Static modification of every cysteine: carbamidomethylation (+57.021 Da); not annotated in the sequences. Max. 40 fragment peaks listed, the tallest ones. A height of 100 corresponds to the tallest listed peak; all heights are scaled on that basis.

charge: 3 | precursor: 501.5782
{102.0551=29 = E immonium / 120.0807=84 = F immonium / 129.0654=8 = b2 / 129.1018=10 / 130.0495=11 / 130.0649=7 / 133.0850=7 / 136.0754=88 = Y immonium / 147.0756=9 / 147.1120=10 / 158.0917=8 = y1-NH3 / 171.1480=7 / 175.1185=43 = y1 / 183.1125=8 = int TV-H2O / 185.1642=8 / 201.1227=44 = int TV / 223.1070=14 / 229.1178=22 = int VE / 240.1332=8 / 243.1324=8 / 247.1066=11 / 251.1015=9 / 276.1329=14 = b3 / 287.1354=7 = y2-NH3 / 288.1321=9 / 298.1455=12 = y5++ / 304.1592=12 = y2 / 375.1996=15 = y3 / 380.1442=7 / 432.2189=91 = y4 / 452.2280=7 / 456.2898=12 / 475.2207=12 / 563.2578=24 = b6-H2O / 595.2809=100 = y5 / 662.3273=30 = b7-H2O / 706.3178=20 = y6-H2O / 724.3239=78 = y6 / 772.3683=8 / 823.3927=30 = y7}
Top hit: AGFFGTVVEYGAER
Probability correct: 0.99
Elemental formula: C69H99N17O21
Calculated monoisotopic mass: 1501.7201 Da
Precursor error: -4.9 ppm
Intensity explained: 81%
Backbone bonds with an ion: 9 of 13
Precursor neutral mass: 1501.713 Da

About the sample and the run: Biological source: Homo sapiens. Sample conditions: material: colorectal tissue, microdissected cells (FFPE); clinical group: normal mucosa. The proteins were cleaved with trypsin. Frag. method: HCD.